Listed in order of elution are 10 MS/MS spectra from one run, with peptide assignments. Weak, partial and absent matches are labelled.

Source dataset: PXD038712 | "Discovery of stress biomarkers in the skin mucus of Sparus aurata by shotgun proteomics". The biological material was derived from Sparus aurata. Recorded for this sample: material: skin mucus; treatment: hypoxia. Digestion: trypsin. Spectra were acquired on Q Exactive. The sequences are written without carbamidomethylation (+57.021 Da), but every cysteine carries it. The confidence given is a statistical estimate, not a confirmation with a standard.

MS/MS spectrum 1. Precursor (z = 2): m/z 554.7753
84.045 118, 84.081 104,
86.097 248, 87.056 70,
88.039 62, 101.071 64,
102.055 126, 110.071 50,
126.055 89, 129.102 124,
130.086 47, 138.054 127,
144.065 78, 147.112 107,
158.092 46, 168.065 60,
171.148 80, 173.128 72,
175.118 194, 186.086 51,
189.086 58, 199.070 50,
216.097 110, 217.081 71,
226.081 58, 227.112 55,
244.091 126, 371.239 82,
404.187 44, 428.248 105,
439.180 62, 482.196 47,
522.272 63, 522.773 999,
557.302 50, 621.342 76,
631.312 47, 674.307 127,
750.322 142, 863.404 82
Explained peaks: 175.12 [y1], 674.31 [b6], 158.09 [y1-NH3], 371.24 [y3-CH4SO], 631.31 [y5-H2O], 227.11 [b2-NH3], 522.77 [p-CH4SO^2], 84.05 [Imm-E-H2O], 86.10 [Imm-L/I], 88.04 [Imm-D], 102.06 [Imm-E]
Putative IDs:
* SRSEVDLM[Oxidation]R - 0.60

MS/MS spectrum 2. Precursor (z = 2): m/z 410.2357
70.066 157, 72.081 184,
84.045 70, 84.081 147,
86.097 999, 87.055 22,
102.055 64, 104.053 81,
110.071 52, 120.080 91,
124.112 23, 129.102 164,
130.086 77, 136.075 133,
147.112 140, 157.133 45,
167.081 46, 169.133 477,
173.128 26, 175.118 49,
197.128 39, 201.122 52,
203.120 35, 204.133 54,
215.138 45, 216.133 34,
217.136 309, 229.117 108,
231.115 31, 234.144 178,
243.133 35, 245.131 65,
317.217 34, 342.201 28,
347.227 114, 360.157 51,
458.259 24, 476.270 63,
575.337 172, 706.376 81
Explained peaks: 147.11 [y1], 234.14 [y2], 347.23 [y3], 476.27 [y4], 575.34 [y5], 706.38 [y6], 245.13 [b2], 129.10 [y1-H2O], 130.09 [y1-NH3], 216.13 [y2-H2O], 458.26 [y4-H2O], 217.14 [a2], 173.13 [LS-CO internal], 201.12 [LS internal], 203.12 [MV-CO internal], 215.14 [EL-CO internal], 229.12 [VE internal], 231.12 [MV internal], 243.13 [EL internal], 342.20 [VEL internal], 360.16 [MVE internal], 72.08 [Imm-V], 84.05 [Imm-E-H2O], 84.08 [Imm-K-NH3], 86.10 [Imm-L/I], 102.06 [Imm-E], 104.05 [Imm-M]
Putative IDs:
* LMVELSK - 0.90

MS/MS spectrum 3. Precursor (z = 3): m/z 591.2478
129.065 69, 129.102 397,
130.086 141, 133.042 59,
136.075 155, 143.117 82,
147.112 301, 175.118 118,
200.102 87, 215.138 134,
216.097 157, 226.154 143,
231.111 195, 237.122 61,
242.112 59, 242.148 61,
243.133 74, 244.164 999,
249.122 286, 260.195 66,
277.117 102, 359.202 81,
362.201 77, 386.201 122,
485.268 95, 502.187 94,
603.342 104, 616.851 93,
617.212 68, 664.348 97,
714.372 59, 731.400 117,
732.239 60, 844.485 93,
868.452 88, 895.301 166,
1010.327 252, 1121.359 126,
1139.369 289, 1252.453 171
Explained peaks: 147.11 [y1], 244.16 [y2], 277.12 [b2], 129.10 [y1-H2O], 130.09 [y1-NH3], 226.15 [y2-H2O], 249.12 [a2], 362.20 [a3], 502.19 [DDDR internal], 136.08 [Imm-Y]
Putative IDs:
* EFLEDYDDDRDDPK - 0.60

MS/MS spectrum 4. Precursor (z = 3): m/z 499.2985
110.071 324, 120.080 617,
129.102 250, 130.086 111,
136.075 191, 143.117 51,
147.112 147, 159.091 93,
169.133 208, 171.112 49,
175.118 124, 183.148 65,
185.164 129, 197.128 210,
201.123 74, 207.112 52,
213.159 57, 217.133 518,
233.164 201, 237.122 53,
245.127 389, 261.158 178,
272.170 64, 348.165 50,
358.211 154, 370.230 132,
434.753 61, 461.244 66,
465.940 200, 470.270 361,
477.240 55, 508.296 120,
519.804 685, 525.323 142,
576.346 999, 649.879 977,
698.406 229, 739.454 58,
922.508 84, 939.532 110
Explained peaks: 175.12 [y1], 272.17 [y2], 525.32 [y4], 739.45 [y6], 370.23 [y6^2], 434.75 [y7^2], 939.53 [y8], 470.27 [y8^2], 519.80 [y9^2], 576.35 [y10^2], 649.88 [y11^2], 698.41 [y12^2], 465.94 [y12^3], 197.13 [b2], 508.30 [y4-NH3], 922.51 [y8-NH3], 169.13 [a2], 143.12 [VA-CO internal], 171.11 [VA internal], 185.16 [LV-CO internal], 213.16 [LV internal], 217.13 [PF-CO internal], 233.16 [FL-CO internal], 245.13 [PF internal], 261.16 [FL internal], 358.21 [PFL internal], 120.08 [Imm-F]
Putative IDs:
* VPFLVAETLPRPR selected as M+1 - 0.90

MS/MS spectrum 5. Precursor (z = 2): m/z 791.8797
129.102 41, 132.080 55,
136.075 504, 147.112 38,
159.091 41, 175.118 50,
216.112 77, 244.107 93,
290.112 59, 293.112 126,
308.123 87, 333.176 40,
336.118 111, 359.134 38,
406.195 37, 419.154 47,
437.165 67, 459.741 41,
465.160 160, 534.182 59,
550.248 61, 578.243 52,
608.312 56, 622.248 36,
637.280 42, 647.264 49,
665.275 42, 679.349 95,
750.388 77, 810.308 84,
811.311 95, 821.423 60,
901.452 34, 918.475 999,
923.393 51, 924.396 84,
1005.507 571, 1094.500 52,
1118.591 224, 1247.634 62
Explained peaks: 175.12 [y1], 918.48 [y7], 459.74 [y7^2], 1118.59 [y9], 1247.63 [y10], 336.12 [b3], 465.16 [b4], 665.28 [b6], 901.45 [y7-NH3], 534.18 [b5-H2O], 647.26 [b6-H2O], 1094.50 [b10-CH4SO], 308.12 [a3], 437.17 [a4], 637.28 [a6]
Putative IDs:
* STM[Oxidation]ESLQHIDHLR - 0.25

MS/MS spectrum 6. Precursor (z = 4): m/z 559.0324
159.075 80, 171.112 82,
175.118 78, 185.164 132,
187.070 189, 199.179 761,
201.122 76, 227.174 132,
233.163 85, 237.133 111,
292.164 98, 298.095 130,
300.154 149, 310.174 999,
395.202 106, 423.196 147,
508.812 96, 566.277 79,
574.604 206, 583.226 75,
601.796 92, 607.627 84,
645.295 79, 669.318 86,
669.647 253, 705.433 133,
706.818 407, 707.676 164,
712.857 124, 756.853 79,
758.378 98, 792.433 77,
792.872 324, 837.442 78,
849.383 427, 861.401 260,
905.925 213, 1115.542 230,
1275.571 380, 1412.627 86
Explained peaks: 310.17 [y2], 669.32 [y5], 712.86 [y12^2], 792.87 [y13^2], 861.40 [y14^2], 574.60 [y14^3], 607.63 [y15^3], 669.65 [y17^3], 227.17 [b2], 292.16 [y2-H2O], 199.18 [a2], 159.08 [GE-CO internal], 171.11 [LG internal], 187.07 [GE internal], 237.13 [VH internal], 298.10 [HC internal], 300.15 [LGE internal], 423.20 [GEVH internal]
Putative IDs:
* LLGEVHCGSNVLREPFDYK - 0.90

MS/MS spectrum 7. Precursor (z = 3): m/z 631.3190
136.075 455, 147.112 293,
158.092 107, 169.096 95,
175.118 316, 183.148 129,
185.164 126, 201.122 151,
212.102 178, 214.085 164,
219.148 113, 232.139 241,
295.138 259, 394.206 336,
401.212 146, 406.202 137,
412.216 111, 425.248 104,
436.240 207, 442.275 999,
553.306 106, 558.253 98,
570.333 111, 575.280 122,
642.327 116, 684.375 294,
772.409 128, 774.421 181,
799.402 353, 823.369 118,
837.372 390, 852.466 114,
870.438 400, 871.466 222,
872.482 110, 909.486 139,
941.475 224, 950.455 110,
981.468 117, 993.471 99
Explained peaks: 175.12 [y1], 232.14 [y2], 442.28 [y4], 570.33 [y5], 684.38 [y6], 799.40 [y7], 870.44 [y8], 941.48 [y9], 212.10 [b2], 412.22 [b4], 575.28 [b5], 837.37 [b7], 950.46 [b8], 158.09 [y1-NH3], 425.25 [y4-NH3], 553.31 [y5-NH3], 295.14 [b3-H2O], 394.21 [b4-H2O], 558.25 [b5-NH3], 201.12 [TV internal], 136.08 [Imm-Y]
Putative IDs:
* NPTVYFDIAADNQPLGR selected as M+1 - 0.90

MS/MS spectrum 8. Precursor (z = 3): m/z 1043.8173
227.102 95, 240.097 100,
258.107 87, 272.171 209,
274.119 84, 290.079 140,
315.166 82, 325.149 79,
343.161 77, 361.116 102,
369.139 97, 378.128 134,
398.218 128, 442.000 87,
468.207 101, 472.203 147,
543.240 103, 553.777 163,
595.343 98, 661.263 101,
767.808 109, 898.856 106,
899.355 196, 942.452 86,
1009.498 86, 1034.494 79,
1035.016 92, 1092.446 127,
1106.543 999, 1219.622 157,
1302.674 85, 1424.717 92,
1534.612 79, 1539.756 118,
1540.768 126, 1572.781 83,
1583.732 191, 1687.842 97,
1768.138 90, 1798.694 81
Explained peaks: none
Putative IDs: no reliable match

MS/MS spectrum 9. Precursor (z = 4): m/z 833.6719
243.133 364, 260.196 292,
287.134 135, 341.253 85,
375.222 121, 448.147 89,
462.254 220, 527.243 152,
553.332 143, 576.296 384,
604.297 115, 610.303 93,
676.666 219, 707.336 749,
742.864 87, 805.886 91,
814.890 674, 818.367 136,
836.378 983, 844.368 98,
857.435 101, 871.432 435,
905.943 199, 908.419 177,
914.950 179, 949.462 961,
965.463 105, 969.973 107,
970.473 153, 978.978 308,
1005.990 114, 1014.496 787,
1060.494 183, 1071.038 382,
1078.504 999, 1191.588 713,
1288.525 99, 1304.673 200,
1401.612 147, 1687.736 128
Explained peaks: none
Putative IDs: no peptide assigned

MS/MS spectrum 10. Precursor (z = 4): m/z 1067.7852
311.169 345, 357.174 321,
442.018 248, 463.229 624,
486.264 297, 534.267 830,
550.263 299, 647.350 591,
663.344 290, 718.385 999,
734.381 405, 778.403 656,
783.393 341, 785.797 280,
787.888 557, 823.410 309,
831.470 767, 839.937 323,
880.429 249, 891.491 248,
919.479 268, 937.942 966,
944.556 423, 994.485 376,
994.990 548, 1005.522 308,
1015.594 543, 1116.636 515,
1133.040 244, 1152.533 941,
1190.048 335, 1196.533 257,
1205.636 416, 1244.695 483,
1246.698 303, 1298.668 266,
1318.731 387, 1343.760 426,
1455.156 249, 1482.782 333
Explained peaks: 463.23 [y4], 534.27 [y5], 647.35 [y6], 718.39 [y7], 831.47 [y8], 944.56 [y9], 1015.59 [y10], 1116.64 [y11], 1244.70 [y12], 1343.76 [y13], 1298.67 [b12], 787.89 [b14^2], 823.41 [b15^2], 880.43 [b16^2], 937.94 [b17^2], 994.49 [b18^2], 357.17 [b4-H2O], 994.99 [b18^2 iso1]
Putative IDs:
* ATTTYGLKPHDIFEANDLFENGNM[Oxidation]TQVQTALLALANMAK - 0.90